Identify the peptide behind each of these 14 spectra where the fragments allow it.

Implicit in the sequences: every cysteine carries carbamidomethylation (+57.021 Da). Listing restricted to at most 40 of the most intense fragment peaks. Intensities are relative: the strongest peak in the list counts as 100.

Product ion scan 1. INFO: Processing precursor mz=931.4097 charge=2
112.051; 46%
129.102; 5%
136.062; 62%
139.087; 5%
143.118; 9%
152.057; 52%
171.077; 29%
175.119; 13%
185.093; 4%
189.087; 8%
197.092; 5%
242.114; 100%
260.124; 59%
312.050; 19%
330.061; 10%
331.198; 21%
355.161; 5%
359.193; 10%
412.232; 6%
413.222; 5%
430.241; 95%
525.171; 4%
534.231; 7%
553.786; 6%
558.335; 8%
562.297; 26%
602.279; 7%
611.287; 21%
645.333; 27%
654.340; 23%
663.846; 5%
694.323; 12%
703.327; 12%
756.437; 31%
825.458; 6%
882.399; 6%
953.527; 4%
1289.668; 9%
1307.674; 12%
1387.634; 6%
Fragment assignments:
b2-H2O	171.08
y1	175.12
int. PS	185.09
b2	189.09
b3-H2O	242.11
b3	260.12
a4	331.20
b4	359.19
y4-H2O	412.23
y4	430.24
y5	558.34
y12-H3PO4++	611.29
y14-H3PO4++	703.33
y7	756.44
y8-H3PO4	825.46
Ranking:
* TSAVPSS(+79.97)TGAS(+79.97)PTKPSAR [0.45]
* TSAVPSST(+79.97)GAS(+79.97)PTKPSAR [0.35]
* TSAVPS(+79.97)STGAS(+79.97)PTKPSAR [0.15]
Localization is not certain.

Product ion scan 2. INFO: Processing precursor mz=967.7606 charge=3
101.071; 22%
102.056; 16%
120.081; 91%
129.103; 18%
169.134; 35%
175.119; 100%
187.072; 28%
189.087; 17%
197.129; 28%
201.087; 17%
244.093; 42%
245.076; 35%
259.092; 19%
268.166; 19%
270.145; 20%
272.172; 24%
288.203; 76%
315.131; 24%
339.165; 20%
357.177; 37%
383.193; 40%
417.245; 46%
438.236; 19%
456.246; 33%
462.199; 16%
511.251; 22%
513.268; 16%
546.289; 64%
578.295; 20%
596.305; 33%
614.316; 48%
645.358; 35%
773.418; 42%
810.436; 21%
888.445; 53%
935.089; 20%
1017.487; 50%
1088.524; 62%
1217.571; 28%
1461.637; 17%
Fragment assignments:
imm. Q	101.07
imm. E	102.06
imm. F	120.08
int. PV-CO	169.13
y1	175.12
int. AD	187.07
b2	189.09
int. PV	197.13
int. EA	201.09
int. DQ	244.09
int. DE	245.08
int. EE	259.09
int. PVA	268.17
b3-H2O	270.15
y2	288.20
int. ADQ	315.13
b4-H3PO4	357.18
int. PVAD	383.19
y3	417.25
b5-H3PO4	456.25
int. ADQF	462.20
int. PVADQ	511.25
b6-H3PO4	513.27
y4	546.29
b7-H3PO4	614.32
y5	645.36
y6	773.42
b9-H3PO4	810.44
y7	888.45
y8	1017.49
y9	1088.52
y10	1217.57
y12	1461.64
Ranking:
* TSVS(+79.97)VGTPVADQFADEEAEDQVEELR [0.50]
* TSVSVGT(+79.97)PVADQFADEEAEDQVEELR [0.35]
* TS(+79.97)VSVGTPVADQFADEEAEDQVEELR [0.10]
Localization is not certain.

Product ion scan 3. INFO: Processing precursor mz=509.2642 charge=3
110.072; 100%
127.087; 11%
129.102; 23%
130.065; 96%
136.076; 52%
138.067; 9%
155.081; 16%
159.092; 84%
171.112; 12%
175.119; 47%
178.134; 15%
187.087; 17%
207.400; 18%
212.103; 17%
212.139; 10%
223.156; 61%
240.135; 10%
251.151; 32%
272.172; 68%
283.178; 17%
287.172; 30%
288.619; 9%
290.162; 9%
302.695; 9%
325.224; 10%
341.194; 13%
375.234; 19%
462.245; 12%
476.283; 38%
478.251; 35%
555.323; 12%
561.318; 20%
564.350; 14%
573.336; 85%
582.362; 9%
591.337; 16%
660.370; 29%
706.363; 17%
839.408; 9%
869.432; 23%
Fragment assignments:
imm. W	159.09
y1	175.12
b2-H2O	212.14
y5++	287.17
y3	375.23
y4	476.28
y5-H2O	555.32
y5	573.34
b6-H3PO4	582.36
y6	660.37
Ranking:
* KTS(+79.97)IGLWSPTSLR [0.45]
* KT(+79.97)SIGLWSPTSLR [0.45]
* KTSIGLWS(+79.97)PTSLR [0.10]
Localization is not certain.

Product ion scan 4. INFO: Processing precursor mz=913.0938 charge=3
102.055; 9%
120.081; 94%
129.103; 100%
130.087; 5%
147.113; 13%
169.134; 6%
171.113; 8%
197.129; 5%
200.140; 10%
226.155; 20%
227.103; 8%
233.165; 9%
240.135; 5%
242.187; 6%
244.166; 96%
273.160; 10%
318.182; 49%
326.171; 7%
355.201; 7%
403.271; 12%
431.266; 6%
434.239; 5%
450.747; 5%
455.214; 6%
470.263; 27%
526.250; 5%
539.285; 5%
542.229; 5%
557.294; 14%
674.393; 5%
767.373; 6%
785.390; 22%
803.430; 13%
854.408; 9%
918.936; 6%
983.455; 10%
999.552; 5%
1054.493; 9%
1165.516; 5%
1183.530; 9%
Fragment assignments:
imm. E	102.06
imm. F	120.08
y1-H2O	129.10
y1-NH3	130.09
y1	147.11
int. PV-CO	169.13
b2	171.11
int. PV	197.13
int. AK	200.14
y2-H2O	226.16
int. EP	227.10
int. IK	242.19
y2	244.17
b3	318.18
int. EPV	326.17
y3-H2O	355.20
a4	403.27
b4	431.27
b8++	450.75
int. EPVE	455.21
y4	470.26
int. PVEEA	526.25
y5-H2O	539.29
int. PMSPE	542.23
y5	557.29
b6	674.39
y7-H2O	767.37
y7	785.39
b7	803.43
y8-H3PO4	854.41
y17-H3PO4++	918.94
y9-H3PO4	983.46
b9	999.55
y10-H3PO4	1054.49
y11-H3PO4	1183.53
Ranking:
* LGFIKDEPVEEAKEAES(+79.97)PMSPEPK [0.99]
Precursor mass error: -0.4 ppm; Explained intensity: 95%; Residues the ladder does not order: L1-G2, K5-D6, E10-S17, P18-M19, P21-E22

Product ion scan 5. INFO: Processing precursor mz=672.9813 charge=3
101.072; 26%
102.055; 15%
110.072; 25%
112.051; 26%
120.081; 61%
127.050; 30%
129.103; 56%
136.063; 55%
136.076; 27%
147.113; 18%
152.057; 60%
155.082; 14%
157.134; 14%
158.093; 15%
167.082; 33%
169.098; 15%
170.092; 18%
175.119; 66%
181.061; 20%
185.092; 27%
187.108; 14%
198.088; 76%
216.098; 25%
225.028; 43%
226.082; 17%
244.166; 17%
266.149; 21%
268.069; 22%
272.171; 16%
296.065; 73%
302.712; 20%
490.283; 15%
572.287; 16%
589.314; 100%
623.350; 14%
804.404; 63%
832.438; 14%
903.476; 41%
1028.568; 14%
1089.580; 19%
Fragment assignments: nothing assigned
Ranking: no reliable match

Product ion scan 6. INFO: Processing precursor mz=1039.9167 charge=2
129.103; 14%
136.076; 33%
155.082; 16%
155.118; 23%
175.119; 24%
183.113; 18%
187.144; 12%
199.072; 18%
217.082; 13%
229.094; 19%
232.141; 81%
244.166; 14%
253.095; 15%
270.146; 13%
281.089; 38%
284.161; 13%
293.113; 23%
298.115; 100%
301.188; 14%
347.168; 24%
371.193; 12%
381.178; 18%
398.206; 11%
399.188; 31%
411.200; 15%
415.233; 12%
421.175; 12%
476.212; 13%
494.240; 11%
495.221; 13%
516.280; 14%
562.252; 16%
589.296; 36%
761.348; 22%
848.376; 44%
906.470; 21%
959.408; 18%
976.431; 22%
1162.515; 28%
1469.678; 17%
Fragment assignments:
imm. Y	136.08
y1	175.12
b2-H3PO4	183.11
int. SE-H2O	199.07
int. SE	217.08
y2	232.14
a2	253.10
b3-H3PO4	270.15
b2	281.09
int. EY	293.11
y3	347.17
b4-H3PO4	399.19
int. YEQ	421.18
y4	476.21
b5-H3PO4	562.25
y5	589.30
y7	761.35
y8	848.38
y9-NH3	959.41
y9	976.43
y10	1162.52
Ranking:
* S(+79.97)ISEYEQWQSGDLEDGR [0.80]
* SIS(+79.97)EYEQWQSGDLEDGR [0.20]
Localization is not certain.

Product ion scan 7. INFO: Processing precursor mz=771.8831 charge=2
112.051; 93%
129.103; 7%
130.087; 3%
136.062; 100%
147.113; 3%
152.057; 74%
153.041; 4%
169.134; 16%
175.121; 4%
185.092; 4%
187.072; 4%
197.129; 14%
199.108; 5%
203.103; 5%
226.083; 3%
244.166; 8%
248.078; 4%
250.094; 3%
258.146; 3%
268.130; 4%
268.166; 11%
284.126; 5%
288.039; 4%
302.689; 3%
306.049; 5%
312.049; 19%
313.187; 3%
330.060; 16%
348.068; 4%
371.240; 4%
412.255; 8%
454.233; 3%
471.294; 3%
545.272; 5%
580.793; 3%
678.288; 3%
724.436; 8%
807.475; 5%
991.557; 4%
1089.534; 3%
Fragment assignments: nothing assigned
Ranking: no reliable match

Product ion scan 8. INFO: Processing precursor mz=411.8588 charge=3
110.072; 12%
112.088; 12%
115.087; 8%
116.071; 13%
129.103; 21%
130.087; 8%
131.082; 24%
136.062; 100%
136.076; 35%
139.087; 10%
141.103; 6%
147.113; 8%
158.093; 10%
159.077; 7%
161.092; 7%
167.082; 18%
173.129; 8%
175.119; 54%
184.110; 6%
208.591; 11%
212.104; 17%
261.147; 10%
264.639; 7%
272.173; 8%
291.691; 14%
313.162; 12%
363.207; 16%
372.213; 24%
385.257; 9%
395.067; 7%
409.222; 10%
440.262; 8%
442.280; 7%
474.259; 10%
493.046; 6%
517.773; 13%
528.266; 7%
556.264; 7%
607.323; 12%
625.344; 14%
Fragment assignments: nothing assigned
Ranking: not identified

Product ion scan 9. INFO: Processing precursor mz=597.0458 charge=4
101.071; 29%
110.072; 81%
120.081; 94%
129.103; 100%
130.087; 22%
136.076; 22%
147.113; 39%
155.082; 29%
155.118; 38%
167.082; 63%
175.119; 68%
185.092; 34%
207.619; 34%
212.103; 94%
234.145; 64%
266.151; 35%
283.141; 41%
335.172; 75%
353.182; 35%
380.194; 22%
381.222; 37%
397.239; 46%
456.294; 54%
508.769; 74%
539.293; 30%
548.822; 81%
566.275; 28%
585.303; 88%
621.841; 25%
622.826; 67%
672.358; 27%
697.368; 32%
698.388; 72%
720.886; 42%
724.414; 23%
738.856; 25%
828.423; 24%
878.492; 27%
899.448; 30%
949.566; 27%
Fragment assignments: nothing assigned
Ranking: no reliable match

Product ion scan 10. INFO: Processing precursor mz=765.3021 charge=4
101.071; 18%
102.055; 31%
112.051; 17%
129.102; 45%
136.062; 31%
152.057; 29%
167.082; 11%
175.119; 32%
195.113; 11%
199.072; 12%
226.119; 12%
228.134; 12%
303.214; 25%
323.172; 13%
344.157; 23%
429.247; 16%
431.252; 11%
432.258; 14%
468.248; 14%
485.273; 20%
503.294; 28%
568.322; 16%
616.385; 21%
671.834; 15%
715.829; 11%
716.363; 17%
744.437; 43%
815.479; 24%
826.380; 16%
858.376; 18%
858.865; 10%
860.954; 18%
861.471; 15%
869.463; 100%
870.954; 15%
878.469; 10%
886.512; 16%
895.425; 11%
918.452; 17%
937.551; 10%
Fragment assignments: nothing assigned
Ranking: no confident match

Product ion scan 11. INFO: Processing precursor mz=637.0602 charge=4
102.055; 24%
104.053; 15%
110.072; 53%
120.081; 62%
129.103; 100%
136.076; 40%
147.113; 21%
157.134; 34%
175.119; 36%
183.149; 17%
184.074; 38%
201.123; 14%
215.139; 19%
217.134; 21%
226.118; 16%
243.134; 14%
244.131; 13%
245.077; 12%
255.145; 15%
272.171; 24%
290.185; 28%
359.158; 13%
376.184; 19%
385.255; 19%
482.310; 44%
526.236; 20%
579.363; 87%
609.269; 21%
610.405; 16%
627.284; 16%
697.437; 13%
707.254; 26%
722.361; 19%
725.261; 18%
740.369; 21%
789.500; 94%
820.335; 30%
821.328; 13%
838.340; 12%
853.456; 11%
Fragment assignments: nothing assigned
Ranking: none found

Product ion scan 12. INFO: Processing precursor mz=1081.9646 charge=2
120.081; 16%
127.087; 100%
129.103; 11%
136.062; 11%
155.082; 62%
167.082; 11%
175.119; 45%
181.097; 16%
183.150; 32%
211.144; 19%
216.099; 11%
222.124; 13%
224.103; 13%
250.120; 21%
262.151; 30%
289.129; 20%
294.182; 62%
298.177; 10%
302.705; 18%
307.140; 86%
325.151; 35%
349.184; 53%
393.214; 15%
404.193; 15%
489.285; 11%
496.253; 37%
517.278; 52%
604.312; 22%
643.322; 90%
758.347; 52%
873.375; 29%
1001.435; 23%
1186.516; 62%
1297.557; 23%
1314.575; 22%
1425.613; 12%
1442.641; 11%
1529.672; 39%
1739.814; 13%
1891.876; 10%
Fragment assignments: nothing assigned
Ranking: unknown

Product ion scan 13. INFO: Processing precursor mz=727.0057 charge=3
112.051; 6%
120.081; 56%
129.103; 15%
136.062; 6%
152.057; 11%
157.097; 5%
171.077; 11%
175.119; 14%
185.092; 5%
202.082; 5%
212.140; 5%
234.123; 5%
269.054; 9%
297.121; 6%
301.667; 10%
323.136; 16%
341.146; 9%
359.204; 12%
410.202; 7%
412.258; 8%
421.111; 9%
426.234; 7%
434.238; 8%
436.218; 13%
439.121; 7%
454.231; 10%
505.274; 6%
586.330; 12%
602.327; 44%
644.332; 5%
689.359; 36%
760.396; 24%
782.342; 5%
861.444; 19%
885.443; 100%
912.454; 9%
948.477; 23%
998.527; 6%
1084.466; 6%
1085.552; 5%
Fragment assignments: nothing assigned
Ranking: unidentified

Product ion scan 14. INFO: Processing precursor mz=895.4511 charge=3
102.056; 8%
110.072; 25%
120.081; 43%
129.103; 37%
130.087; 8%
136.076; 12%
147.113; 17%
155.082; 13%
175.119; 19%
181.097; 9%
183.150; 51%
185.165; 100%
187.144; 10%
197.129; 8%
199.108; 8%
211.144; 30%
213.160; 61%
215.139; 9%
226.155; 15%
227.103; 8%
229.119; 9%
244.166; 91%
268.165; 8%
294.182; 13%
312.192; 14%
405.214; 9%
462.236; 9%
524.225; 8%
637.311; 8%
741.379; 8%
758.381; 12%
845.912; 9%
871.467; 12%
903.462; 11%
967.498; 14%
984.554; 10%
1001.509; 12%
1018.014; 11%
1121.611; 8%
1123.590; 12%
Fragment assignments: nothing assigned
Ranking: not identified

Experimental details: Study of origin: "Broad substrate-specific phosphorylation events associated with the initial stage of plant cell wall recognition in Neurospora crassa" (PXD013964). The sample originates from Neurospora crassa. Recorded on Q Exactive.